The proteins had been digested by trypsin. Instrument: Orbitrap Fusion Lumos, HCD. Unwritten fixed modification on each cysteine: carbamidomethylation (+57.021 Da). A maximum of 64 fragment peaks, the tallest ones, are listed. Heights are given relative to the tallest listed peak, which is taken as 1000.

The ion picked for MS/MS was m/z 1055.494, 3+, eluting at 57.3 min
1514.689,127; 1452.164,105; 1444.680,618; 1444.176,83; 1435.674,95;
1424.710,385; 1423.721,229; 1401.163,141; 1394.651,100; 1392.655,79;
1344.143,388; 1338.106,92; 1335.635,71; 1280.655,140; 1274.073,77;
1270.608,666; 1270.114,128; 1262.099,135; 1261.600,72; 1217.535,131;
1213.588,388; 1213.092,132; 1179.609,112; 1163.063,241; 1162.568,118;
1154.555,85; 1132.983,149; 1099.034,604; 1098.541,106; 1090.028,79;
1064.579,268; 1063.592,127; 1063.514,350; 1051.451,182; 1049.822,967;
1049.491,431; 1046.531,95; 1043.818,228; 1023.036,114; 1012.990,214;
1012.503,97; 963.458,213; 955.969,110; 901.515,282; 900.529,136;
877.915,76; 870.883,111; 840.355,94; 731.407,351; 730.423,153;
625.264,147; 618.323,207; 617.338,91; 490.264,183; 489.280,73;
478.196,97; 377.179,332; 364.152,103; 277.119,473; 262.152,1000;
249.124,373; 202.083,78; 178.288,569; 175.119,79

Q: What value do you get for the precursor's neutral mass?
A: Neutral mass = 3 × (m/z − 1.00728) = 3163.460 Da.

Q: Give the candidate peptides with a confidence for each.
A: FESNFNTQATNRNTDGSTDYGILQIN[Deamidated]SR (99%)

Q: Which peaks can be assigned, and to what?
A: 175.119 is y1 | 262.152 is y2 | 377.179 is y3 | 490.264 is y4 | 618.323 is y5 | 731.407 is y6 | 901.515 is y8 | 1064.579 is y9 | 1179.609 is y10 | 1280.655 is y11 | 1424.710 is y13 | 877.915 is y16(2+) | 955.969 is y17(2+) | 1012.990 is y18(2+) | 1063.514 is y19(2+) | 1099.034 is y20(2+) | 1163.063 is y21(2+) | 1213.588 is y22(2+) | 1270.608 is y23(2+) | 1344.143 is y24(2+) | 1401.163 is y25(2+) | 1444.680 is y26(2+) | 963.458 is y26(3+) | 277.119 is b2 | 364.152 is b3 | 478.196 is b4 | 625.264 is b5 | 840.355 is b7 | 870.883 is b15(2+) | 1217.535 is b22(2+) | 1274.073 is b23(2+) | 1338.106 is b24(2+) | 1394.651 is b25(2+) | 1452.164 is b26(2+) | 1090.028 is y20-H2O(2+) | 1154.555 is y21-NH3(2+) | 1261.600 is y23-H2O(2+) | 1262.099 is y23-NH3(2+) | 1335.635 is y24-NH3(2+) | 1435.674 is y26-H2O(2+) | 249.124 is a2 | 1049.491 is p-H2O(3+) | 1049.822 is p-NH3(3+) | 202.083 is SN internal